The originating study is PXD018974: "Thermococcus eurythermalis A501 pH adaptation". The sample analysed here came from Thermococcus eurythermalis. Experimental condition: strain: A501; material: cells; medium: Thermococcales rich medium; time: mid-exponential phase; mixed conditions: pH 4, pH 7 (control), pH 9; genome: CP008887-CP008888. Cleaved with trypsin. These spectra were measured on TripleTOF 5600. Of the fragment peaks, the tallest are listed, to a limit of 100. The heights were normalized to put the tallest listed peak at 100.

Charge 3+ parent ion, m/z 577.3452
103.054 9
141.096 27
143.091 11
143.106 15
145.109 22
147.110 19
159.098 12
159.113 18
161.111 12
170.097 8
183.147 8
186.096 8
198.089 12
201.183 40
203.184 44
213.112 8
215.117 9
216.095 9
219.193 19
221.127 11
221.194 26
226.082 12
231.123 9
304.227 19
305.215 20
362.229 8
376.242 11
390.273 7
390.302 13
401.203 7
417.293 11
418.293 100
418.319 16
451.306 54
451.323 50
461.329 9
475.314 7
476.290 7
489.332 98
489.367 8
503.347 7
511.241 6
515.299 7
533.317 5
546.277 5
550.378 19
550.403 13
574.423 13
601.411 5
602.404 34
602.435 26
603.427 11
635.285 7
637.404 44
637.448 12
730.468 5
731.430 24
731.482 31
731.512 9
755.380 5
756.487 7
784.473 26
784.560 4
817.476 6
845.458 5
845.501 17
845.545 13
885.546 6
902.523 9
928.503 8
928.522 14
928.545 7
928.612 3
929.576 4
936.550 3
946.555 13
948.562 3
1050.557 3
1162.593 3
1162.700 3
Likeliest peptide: [iTRAQ8plex]-IALENTFSVK[iTRAQ8plex] 99%
Modifications: an iTRAQ 8-plex tag on the N-terminus and an iTRAQ 8-plex tag on K10
Chemical formula: C65[13C]14H132N18[15N]2O22
Calculated mass: 1729.0235 Da
Protein match: AP endonuclease (TEU_07355, A0A097QUK3)
Residues: 136-145
Organism: Thermococcus eurythermalis
Precursor neutral mass: 1729.014 Da
Residues whose order the peaks leave open: none
Matched peaks:
305.215: tag ion
390.302: a_1
418.293: b_1
451.323: y_1
461.329: a_2
489.332: b_2
550.378: y_2
574.423: a_3
602.404: b_3
637.404: y_3
731.482: b_4
784.473: y_4
845.501: b_5
885.546: y_5
928.545: b_6-H2O
946.555: b_6